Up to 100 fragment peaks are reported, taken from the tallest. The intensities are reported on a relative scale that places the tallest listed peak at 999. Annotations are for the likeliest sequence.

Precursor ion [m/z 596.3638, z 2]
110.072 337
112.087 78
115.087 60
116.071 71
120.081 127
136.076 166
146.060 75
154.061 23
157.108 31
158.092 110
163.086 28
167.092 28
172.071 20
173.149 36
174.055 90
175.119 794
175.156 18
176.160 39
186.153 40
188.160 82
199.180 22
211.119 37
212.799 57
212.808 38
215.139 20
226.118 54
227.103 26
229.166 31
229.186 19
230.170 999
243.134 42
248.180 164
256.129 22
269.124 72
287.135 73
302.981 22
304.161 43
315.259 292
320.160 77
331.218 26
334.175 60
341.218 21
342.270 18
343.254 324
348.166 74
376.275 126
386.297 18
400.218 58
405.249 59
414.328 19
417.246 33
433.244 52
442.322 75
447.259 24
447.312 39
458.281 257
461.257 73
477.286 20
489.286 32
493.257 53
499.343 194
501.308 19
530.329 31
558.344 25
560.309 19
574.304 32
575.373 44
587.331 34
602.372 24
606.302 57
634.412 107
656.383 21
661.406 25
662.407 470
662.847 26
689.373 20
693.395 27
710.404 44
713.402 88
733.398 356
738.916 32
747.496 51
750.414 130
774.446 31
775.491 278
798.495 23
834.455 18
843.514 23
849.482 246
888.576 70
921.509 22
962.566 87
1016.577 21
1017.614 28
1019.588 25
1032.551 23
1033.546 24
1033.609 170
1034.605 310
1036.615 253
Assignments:
175.119  y1 +R
304.161  y2 +E
417.246  y3 +I
530.329  y4 +I
693.395  y5 +Y
750.414  y6 +G
849.482  y7 +V
343.254  b1 +[TMT6plex]-I
442.322  b2 +V
499.343  b3 +G
662.407  b4 +Y
775.491  b5 +I
888.576  b6 +I
1017.614  b7 +E
157.108  y1-18
158.092  y1-17
287.135  y2-17
400.218  y3-17
315.259  a1
414.328  a2
634.412  a4
747.496  a5
215.139  int IE-28
243.134  int IE
320.160  int VGY
334.175  int GYI
433.244  int VGYI
447.259  int GYII
112.087  immonium R-17
136.076  immonium Y
230.170  whole tag
Peptide call: [TMT6plex]-IVGYIIER
Est. probability: 0.99
Monoisotopic mass: 1190.7226 Da | Error: -8.0 ppm | Share of listed intensity explained: 53% | Protein match: Titin (TTN, A0A5F5PKC5) | Position in protein: 29860-29867 | Taxon: Equus caballus | Order taken from the database: none

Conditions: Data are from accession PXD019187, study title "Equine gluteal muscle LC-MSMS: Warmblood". Sample organism: Equus caballus. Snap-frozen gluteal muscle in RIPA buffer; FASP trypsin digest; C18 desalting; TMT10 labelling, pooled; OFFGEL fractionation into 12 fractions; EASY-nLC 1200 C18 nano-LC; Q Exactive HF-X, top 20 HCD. Protease: trypsin.